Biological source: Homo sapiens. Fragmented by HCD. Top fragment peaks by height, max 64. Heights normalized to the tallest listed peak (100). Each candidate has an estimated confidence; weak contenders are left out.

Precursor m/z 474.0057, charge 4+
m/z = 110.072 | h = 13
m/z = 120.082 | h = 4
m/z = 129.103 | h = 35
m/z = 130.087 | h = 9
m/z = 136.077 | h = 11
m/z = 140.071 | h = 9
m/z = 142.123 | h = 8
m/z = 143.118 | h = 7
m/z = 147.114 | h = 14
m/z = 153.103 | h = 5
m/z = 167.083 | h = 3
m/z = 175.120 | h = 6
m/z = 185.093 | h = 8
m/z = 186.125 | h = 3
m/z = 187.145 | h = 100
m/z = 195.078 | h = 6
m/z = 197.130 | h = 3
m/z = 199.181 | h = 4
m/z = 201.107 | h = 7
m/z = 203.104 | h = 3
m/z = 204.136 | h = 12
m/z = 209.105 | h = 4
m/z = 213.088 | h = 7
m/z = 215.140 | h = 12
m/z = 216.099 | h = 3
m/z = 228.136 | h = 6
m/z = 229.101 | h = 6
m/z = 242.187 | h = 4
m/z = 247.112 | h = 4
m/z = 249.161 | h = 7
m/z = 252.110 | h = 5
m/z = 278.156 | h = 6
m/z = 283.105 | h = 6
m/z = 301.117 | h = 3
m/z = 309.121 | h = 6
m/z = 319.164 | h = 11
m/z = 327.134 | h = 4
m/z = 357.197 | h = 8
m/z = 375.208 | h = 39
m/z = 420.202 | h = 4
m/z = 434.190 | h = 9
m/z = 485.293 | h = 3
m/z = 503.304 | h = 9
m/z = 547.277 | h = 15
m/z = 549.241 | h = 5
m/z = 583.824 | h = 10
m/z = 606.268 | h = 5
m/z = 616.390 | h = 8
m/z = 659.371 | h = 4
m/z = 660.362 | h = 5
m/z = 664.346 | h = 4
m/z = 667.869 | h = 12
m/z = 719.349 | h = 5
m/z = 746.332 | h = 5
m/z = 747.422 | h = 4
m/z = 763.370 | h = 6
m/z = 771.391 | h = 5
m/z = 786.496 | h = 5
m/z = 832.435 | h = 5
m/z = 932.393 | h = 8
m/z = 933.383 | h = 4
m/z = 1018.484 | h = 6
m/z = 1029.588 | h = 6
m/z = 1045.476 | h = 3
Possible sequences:
  TIETNPAHNEGIIKPMK (prob. 0.99)
Elemental formula: C82H137N23O26S
Monoisotopic mass: 1891.9826 Da
Intensity explained: 61%
Backbone bonds with an ion: 10 of 16
Observed mass: 1891.994 Da
Marked peaks: 110.072 -> imm(H) | 129.103 -> y1-H2O+ | 130.087 -> y1-NH3+ | 147.114 -> y1+ | 187.145 -> a2+ | 197.130 -> b2-H2O+ | 201.107 -> PM-CO internal | 209.105 -> AH internal | 215.140 -> b2+ | 216.099 -> TN internal | 229.101 -> PM internal | 242.187 -> IK internal | 252.110 -> HN internal | 278.156 -> y2+ | 283.105 -> NEG-H2O internal | 301.117 -> NEG internal | 357.197 -> y3-H2O+ | 375.208 -> y3+ | 420.202 -> NPAH internal | 485.293 -> y4-H2O+ | 503.304 -> y4+ | 549.241 -> PAHNE internal | 583.824 -> y10++ | 606.268 -> PAHNEG internal | 616.390 -> y5+ | 667.869 -> y12++ | 786.496 -> y7+ | 1029.588 -> y9+